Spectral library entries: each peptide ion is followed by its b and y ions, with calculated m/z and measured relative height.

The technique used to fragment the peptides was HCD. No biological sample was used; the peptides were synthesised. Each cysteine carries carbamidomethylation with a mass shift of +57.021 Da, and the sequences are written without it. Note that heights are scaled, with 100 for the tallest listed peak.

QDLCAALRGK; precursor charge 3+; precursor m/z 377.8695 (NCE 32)
147.113 / 6 <y1>, 180.621 / 1 <y3 2+>, 204.134 / 10 <y2>, 237.163 / 6 <y4 2+>, 244.093 / 5 <b2>
272.682 / 23 <y5 2+>, 308.200 / 20 <y6 2+>, 360.235 / 22 <y3>, 388.216 / 30 <y7 2+>, 444.758 / 3 <y8 2+>
473.319 / 70 <y4>, 493.248 / 5 <b9 2+>, 517.208 / 1 <b4>, 544.357 / 100 <y5>, 615.394 / 63 <y6>
775.424 / 18 <y7>

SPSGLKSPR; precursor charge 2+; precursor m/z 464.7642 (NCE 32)
175.119 / 46 <y1>, 185.092 / 46 <b2>, 272.124 / 17 <b3>, 272.172 / 15 <y2>, 329.206 / 11 <y6 2+>
359.204 / 28 <y3>, 372.722 / 38 <y7 2+>, 377.708 / 7 <b8 2+>, 421.248 / 100 <y8 2+>, 442.230 / 9 <b5>
487.299 / 40 <y4>, 600.383 / 15 <y5>, 657.404 / 52 <y6>, 744.436 / 84 <y7>, 754.409 / 6 <b8>

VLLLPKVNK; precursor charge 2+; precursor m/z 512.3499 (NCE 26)
213.160 / 78 <b2>, 326.244 / 56 <b3>, 406.274 / 35 <y7 2+>, 462.816 / 30 <y8 2+>, 585.372 / 95 <y5>
698.456 / 42 <y6>, 811.540 / 100 <y7>, 924.624 / 9 <y8>